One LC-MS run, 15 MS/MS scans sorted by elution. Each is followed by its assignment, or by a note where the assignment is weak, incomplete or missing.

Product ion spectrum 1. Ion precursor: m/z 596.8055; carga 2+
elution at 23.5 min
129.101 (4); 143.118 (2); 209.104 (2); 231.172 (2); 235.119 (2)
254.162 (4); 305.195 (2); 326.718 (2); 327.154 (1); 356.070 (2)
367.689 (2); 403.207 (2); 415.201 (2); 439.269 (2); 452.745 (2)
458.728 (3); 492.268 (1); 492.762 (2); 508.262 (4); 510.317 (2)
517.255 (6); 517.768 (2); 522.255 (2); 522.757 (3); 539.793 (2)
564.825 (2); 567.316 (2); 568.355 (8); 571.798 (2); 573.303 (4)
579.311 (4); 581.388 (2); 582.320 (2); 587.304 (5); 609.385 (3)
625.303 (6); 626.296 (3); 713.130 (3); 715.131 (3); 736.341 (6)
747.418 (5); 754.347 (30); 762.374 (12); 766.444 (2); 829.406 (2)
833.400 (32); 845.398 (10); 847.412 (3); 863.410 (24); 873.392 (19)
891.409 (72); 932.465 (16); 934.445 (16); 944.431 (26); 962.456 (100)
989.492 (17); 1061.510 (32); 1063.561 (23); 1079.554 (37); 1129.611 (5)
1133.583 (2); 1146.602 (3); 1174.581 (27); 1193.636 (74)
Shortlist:
1. EPRDGAQHAVL, probability 95%
Peak assignments: 209.104 is internal HA | 231.172 is y2 | 254.162 is internal PR | 439.269 is y4 | 522.255 is b10-H2O++ | 567.316 is y5 | 625.303 is internal PRDGAQ | 626.296 is b6 | 736.341 is b7-H2O | 754.347 is b7 | 863.410 is a8 | 873.392 is b8-H2O | 891.409 is b8 | 934.445 is a9 | 944.431 is b9-H2O | 962.456 is b9 | 1061.510 is b10 | 1063.561 is y10

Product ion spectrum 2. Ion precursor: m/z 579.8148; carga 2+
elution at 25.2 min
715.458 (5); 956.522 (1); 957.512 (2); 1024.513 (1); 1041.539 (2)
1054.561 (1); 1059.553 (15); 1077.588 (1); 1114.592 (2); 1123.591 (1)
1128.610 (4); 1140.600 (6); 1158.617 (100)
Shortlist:
1. SPSGDARRLTV, probability 60%
Peak assignments: 715.458 is y6 | 956.522 is y9-H2O | 957.512 is y9-NH3 | 1024.513 is b10-NH3 | 1041.539 is b10 | 1054.561 is y10-NH3 | 1158.617 is precursor

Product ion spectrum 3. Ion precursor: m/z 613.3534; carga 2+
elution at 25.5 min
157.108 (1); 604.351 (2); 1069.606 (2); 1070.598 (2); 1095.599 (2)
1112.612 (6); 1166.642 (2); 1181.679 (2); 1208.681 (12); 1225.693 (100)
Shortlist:
1. RPAAVVERNTL, probability 60%
Peak assignments: 604.351 is precursor-H2O++ | 1069.606 is y10 | 1225.693 is precursor

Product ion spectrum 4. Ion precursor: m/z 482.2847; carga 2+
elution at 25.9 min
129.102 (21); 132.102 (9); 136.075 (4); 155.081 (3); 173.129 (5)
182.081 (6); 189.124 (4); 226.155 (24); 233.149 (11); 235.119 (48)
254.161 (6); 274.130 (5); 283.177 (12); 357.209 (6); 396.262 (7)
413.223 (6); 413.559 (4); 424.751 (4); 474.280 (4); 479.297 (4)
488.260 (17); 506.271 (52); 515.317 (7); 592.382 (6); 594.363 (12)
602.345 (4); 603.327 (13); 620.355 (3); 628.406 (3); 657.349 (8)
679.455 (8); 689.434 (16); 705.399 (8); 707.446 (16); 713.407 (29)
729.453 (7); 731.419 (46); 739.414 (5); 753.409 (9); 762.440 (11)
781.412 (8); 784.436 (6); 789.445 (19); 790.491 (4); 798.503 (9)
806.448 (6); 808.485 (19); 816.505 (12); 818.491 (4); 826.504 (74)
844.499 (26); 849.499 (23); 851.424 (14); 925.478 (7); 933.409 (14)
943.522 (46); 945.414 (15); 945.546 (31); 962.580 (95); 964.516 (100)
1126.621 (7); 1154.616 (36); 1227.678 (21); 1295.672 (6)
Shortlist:
1. HPTLGPKIT, probability 99%
Peak assignments: 233.149 is y2 | 235.119 is b2 | 283.177 is internal GPK | 357.209 is b7-H2O++ | 396.262 is internal LGPK | 488.260 is b5-H2O | 506.271 is b5 | 515.317 is y5 | 594.363 is internal PTLGPK | 603.327 is b6 | 628.406 is y6 | 713.407 is b7-H2O | 729.453 is y7 | 731.419 is b7 | 808.485 is y8-H2O | 816.505 is a8 | 826.504 is y8 | 844.499 is b8

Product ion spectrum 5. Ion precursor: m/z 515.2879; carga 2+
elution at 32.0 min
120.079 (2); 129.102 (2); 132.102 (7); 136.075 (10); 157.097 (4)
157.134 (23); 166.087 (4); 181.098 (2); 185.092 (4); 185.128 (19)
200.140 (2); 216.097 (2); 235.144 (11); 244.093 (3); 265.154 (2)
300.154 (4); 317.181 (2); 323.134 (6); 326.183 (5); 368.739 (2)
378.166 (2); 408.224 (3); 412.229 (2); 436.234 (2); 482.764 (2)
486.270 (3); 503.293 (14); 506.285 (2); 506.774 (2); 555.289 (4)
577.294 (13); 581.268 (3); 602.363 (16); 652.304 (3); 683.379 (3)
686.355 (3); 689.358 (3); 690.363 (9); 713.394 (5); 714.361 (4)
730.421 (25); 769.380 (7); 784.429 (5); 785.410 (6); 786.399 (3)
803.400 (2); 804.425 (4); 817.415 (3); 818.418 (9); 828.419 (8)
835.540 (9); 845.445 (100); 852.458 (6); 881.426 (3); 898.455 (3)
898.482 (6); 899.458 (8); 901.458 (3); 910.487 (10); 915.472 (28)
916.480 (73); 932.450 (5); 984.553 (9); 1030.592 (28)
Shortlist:
1. IADQVRSQL, probability 98%
Peak assignments: 132.102 is y1 | 157.134 is a2 | 185.128 is b2 | 216.097 is internal SQ | 244.093 is internal DQ | 300.154 is b3 | 486.270 is y4-NH3 | 503.293 is y4 | 506.285 is precursor-H2O++ | 506.774 is precursor-NH3++ | 602.363 is y5 | 683.379 is b6 | 713.394 is y6-NH3 | 730.421 is y6 | 828.419 is y7-NH3 | 845.445 is y7 | 898.482 is b8 | 899.458 is y8-NH3 | 916.480 is y8

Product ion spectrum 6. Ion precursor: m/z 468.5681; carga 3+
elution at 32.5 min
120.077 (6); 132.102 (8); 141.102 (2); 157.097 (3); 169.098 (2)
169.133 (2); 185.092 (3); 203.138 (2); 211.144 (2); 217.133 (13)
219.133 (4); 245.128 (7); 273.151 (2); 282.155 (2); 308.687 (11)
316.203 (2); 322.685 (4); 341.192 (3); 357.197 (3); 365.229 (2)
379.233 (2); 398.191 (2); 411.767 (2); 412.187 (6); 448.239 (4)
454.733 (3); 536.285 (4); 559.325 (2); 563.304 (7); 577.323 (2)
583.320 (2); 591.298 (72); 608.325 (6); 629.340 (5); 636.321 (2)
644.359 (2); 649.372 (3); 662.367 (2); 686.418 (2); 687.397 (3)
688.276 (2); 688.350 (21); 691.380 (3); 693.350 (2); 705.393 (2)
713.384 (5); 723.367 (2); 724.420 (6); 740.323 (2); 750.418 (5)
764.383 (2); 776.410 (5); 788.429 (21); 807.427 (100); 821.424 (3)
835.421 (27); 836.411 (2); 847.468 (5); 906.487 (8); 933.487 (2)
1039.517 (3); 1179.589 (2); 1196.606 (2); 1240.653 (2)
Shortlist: no reliable match

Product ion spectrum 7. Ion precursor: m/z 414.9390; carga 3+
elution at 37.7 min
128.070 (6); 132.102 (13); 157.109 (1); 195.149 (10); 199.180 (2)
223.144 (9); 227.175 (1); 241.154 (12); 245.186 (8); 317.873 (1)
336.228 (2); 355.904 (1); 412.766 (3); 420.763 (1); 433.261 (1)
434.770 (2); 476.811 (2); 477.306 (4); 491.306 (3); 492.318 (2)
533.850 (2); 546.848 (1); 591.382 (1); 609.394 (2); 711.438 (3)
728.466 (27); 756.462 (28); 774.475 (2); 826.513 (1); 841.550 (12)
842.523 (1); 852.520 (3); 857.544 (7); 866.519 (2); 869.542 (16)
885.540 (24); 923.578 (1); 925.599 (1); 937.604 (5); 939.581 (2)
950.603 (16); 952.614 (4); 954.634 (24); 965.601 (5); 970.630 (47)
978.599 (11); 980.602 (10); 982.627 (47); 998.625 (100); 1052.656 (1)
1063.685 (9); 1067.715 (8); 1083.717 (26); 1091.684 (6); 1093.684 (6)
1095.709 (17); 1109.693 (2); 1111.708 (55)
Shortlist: unknown

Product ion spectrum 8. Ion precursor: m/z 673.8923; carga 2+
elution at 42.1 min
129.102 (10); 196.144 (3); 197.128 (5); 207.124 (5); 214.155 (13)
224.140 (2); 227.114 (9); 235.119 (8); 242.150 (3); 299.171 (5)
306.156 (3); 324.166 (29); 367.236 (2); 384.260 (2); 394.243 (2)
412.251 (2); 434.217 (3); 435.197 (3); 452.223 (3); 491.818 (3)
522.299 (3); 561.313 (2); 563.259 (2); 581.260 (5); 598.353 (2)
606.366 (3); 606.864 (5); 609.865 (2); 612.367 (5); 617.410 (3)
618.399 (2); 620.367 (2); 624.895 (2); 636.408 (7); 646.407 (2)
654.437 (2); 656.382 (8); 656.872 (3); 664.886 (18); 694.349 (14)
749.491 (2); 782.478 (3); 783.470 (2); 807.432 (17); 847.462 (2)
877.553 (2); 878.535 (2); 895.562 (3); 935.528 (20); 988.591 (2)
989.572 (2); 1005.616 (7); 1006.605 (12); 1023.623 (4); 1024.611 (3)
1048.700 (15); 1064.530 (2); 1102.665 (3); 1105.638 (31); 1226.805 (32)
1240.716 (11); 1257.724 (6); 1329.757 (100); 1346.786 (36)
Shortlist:
1. QIGLKILEQPHA, probability 99%
Peak assignments: 207.124 is internal PH-CO | 214.155 is a2 | 224.140 is b2-H2O | 227.114 is y2 | 235.119 is internal PH | 242.150 is b2 | 299.171 is b3 | 306.156 is y3-H2O | 324.166 is y3 | 384.260 is a4 | 394.243 is b4-H2O | 412.251 is b4 | 434.217 is y4-H2O | 435.197 is y4-NH3 | 452.223 is y4 | 563.259 is y5-H2O | 581.260 is y5 | 609.865 is y11++ | 620.367 is b11-H2O++ | 636.408 is b6-NH3 | 664.886 is precursor-H2O++ | 694.349 is y6 | 749.491 is b7-NH3 | 807.432 is y7 | 877.553 is b8-H2O | 878.535 is b8-NH3 | 895.562 is b8 | 935.528 is y8 | 1005.616 is b9-H2O | 1006.605 is b9-NH3 | 1023.623 is b9 | 1102.665 is b10-H2O | 1105.638 is y10 | 1240.716 is b11-NH3 | 1257.724 is b11 | 1346.786 is precursor

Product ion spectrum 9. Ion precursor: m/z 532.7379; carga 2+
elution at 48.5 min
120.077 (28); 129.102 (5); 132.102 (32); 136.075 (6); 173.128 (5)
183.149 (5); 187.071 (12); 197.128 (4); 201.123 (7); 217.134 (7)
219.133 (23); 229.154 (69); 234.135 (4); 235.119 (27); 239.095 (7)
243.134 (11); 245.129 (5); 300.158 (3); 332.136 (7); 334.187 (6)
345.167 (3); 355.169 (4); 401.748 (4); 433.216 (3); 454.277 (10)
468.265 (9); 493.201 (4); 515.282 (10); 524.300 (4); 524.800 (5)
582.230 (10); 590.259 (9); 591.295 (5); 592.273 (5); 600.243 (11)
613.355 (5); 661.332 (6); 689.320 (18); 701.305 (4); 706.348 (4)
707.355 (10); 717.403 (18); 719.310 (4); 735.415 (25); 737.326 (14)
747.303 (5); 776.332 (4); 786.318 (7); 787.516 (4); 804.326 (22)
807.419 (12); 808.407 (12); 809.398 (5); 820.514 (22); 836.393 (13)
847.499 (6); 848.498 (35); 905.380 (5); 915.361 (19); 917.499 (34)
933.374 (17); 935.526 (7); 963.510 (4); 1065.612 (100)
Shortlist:
1. HPDYSFGEL, probability 90%
Peak assignments: 132.102 is y1 | 136.075 is immonium Y | 235.119 is b2 | 243.134 is y2-H2O | 300.158 is y3-H2O | 332.136 is b3-H2O | 582.230 is b5-H2O | 600.243 is b5 | 719.310 is a6 | 747.303 is b6 | 776.332 is a7 | 786.318 is b7-H2O | 804.326 is b7 | 905.380 is a8 | 915.361 is b8-H2O | 933.374 is b8

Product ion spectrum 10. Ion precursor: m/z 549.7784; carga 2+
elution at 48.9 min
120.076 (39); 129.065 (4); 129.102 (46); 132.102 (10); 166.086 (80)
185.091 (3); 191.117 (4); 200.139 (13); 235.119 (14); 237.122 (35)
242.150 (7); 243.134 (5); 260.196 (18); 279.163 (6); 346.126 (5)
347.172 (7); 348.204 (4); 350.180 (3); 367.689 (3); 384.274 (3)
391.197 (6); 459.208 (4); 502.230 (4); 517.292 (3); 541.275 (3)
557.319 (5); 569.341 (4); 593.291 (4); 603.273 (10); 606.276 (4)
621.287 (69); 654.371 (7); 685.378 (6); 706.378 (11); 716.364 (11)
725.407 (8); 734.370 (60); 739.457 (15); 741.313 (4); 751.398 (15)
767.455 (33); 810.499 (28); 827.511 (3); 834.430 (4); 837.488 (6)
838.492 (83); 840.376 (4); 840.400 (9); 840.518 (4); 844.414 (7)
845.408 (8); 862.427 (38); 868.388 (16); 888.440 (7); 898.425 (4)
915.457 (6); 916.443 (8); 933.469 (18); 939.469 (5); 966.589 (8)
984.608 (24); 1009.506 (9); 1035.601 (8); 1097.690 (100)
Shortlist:
1. KFDTEIQAF, probability 95%
Peak assignments: 166.086 is y1 | 237.122 is y2 | 346.126 is internal DTE | 347.172 is y3-H2O | 367.689 is b6++ | 391.197 is b3 | 459.208 is internal DTEI | 593.291 is a5 | 603.273 is b5-H2O | 621.287 is b5 | 706.378 is a6 | 716.364 is b6-H2O | 734.370 is b6 | 834.430 is a7 | 844.414 is b7-H2O | 845.408 is b7-NH3 | 862.427 is b7 | 915.457 is b8-H2O | 916.443 is b8-NH3 | 933.469 is b8

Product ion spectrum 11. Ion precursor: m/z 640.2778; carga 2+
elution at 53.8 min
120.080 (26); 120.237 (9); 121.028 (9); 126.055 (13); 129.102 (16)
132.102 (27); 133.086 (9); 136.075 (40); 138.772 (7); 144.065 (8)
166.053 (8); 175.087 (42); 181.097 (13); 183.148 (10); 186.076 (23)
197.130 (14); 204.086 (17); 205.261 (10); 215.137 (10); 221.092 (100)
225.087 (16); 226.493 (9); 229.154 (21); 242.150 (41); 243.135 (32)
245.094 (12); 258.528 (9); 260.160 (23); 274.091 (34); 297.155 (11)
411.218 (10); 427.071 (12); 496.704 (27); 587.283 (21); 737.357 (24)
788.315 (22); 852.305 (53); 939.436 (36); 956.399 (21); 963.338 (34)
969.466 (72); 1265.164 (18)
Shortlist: no peptide assigned

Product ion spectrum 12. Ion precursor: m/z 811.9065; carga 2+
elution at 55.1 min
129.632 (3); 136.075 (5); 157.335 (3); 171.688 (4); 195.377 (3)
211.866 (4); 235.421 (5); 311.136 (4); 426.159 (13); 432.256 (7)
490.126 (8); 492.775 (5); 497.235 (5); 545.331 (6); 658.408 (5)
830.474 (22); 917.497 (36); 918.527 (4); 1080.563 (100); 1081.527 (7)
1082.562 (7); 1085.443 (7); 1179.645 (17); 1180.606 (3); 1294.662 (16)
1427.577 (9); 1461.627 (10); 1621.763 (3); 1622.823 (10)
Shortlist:
1. EAQDVYSGDIISGLR, probability 99%
Peak assignments: 136.075 is immonium Y | 311.136 is b3-H2O | 426.159 is b4-H2O | 432.256 is y4 | 545.331 is y5 | 830.474 is y8 | 917.497 is y9 | 1080.563 is y10 | 1179.645 is y11 | 1294.662 is y12

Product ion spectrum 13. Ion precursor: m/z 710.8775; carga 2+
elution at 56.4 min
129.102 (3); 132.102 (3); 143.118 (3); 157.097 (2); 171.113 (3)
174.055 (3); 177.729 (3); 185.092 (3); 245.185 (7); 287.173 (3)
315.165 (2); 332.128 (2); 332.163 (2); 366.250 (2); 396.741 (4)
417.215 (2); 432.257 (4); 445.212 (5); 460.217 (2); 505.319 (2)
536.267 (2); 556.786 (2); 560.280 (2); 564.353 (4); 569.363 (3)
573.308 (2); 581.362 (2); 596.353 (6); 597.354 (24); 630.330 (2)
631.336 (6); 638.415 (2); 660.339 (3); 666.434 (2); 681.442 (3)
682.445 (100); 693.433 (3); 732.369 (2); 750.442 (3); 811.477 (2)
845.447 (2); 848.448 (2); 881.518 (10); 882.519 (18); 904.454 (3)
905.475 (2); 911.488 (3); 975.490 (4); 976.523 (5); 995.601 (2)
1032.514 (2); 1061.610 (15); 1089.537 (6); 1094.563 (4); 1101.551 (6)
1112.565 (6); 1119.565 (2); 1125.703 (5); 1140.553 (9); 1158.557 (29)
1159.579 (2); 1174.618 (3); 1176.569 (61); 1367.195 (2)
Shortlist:
1. SPM[+15.9949]LKSPFAGSGIL, probability 99%
Peak assignments: 132.102 is y1 | 157.097 is a2 | 185.092 is b2 | 245.185 is y2 | 315.165 is internal GSGI | 332.128 is b3 | 417.215 is a4 | 445.212 is b4 | 460.217 is internal PFAGS | 560.280 is b11++ | 573.308 is b5 | 660.339 is b6 | 848.448 is y9 | 904.454 is b8 | 975.490 is b9 | 1032.514 is b10 | 1101.551 is b11-H2O | 1112.565 is b12-CH4SO | 1119.565 is b11 | 1158.557 is b12-H2O | 1176.569 is b12

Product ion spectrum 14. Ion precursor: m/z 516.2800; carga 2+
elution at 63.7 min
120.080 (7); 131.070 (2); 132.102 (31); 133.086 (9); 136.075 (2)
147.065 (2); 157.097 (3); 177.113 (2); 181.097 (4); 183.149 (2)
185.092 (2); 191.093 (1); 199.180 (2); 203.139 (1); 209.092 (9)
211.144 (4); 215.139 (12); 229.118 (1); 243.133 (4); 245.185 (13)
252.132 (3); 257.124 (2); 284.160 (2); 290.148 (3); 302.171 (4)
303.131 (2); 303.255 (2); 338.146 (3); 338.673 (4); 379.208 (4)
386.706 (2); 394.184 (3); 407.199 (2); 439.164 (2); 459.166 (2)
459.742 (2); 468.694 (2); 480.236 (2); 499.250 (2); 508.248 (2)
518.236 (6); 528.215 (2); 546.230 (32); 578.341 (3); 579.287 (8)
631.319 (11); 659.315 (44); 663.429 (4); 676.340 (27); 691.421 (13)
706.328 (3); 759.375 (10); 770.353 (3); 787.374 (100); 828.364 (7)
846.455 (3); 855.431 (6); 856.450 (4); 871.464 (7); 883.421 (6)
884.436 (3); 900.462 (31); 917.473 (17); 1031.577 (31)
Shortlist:
1. [-17.0265]-QPAEHLQLL, probability 90%
Peak assignments: 132.102 is y1 | 181.097 is a2 | 209.092 is b2 | 245.185 is y2 | 252.132 is a3 | 338.146 is internal AEH | 379.208 is internal HLQ | 508.248 is internal EHLQ | 518.236 is a5 | 528.215 is b5-H2O | 546.230 is b5 | 631.319 is a6 | 659.315 is b6 | 676.340 is internal PAEHLQ | 759.375 is a7 | 770.353 is b7-NH3 | 787.374 is b7 | 900.462 is b8

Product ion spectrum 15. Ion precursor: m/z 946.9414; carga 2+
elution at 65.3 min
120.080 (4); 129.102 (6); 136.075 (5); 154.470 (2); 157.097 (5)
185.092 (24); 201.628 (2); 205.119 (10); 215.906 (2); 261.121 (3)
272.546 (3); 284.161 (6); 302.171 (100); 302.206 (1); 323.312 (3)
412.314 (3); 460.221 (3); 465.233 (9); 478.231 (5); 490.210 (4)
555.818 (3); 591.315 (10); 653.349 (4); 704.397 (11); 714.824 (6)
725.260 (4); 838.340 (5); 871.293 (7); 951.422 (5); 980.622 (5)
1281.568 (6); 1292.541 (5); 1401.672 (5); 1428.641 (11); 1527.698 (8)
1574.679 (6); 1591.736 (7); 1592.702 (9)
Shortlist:
1. DSKFIISM[+15.9949]NDNFYPSV, probability 90%
Peak assignments: 120.080 is immonium F | 136.075 is immonium Y | 157.097 is internal PS-CO | 185.092 is internal PS | 205.119 is y2 | 261.121 is internal YP | 284.161 is y3-H2O | 302.171 is y3 | 460.221 is b4-H2O | 465.233 is y4 | 478.231 is b4 | 591.315 is b5 | 704.397 is b6 | 714.824 is b12++ | 1281.568 is b11 | 1428.641 is b12 | 1574.679 is b13-NH3 | 1591.736 is b13

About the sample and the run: The sample analysed here came from Homo sapiens. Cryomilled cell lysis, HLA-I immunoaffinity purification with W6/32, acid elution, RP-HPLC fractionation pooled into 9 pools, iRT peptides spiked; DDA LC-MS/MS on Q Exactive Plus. The sample: strain: C1R.B*07:02; material: B-lymphoblastoid cells; genotype: transfected with HLA-B*07:02; treatment: uninfected; extract: HLA class I peptides immunopurified with W6/32 antibody; fraction: pool 1. The analysis was done without digesting the sample with a protease.